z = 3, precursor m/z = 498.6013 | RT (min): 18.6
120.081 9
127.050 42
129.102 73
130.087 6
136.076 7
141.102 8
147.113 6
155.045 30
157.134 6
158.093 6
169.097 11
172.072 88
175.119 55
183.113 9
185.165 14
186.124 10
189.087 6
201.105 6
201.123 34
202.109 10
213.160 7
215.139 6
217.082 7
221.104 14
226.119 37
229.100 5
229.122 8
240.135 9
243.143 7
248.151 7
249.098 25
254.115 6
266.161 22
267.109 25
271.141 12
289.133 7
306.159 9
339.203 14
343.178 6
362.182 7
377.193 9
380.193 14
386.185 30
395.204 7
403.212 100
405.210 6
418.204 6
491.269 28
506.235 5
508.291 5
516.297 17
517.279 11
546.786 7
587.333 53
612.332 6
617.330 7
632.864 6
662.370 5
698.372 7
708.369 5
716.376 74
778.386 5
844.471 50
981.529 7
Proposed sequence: GNVLEHKEAIPMR
Confidence in the match: 99%
Lower-ranked matches: none found
Elemental formula: C64H108N20O19S
Calculated mass: 1492.7820 Da
Mass error: +0.0 ppm
Explained intensity: 65%
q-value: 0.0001
Residues the ladder does not order: G1-N2, L4-E5
What each peak is:
  175.12 y1
  306.16 y2
  403.21 y3
  202.11 y3++
  516.30 y4
  587.33 y5
  716.38 y6
  844.47 y7
  981.53 y8
  491.27 y8++
  612.33 y10++
  172.07 b2
  271.14 b3
  158.09 y1-NH3
  289.13 y2-NH3
  386.19 y3-NH3
  546.79 y9-H2O++
  155.05 b2-NH3
  254.12 b3-NH3
  243.14 a3
  185.17 internal VL-CO
  201.11 internal PM-CO
  213.16 internal VL
  229.10 internal PM
  249.10 internal EH-H2O
  266.16 internal HK
  267.11 internal EH
  362.18 internal LEH-H2O
  377.19 internal EHK-H2O
  380.19 internal LEH
  395.20 internal EHK
  508.29 internal LEHK

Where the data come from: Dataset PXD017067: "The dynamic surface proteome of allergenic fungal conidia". Conditions of this sample: organism: Alternaria alternata; material: resting conidia. Enzyme used for proteolysis: trypsin. The mass spectrometer was Q Exactive.